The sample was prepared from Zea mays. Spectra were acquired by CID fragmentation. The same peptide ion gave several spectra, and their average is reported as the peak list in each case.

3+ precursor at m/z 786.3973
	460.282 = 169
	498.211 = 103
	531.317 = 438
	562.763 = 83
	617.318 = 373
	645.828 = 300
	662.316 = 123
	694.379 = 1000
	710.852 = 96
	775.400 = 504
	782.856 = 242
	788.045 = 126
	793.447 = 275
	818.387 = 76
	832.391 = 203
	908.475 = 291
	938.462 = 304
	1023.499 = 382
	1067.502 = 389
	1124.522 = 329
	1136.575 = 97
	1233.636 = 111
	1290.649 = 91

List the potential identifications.
YRVENLYEGPLDDVYATAIR
Assignment confidence: firm, 99%

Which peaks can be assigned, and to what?
694.38 is y6 | 775.40 is b6 | 531.32 is y5 | 1067.50 is b8 | 1023.50 is y9 | 617.32 is y11++ | 1124.52 is b9 | 938.46 is b7 | 645.83 is y12++ | 908.48 is y8 | 793.45 is y7 | 782.86 is b13++ | 832.39 is b14++ | 460.28 is y4 | 662.32 is b5 | 1233.64 is y11 | 1136.58 is y10 | 1290.65 is y12 | 562.76 is b9++

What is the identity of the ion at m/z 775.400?
Peak at m/z 775.400, assigned b6: the first 6 residues (YRVENL), charge 1+.

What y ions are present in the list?
y4, y5, y6, y7, y8, y9, y10, y11 and y12.

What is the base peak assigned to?
The ion at m/z 694.379 is y6, corresponding to the last 6 residues (YATAIR), charge 1+.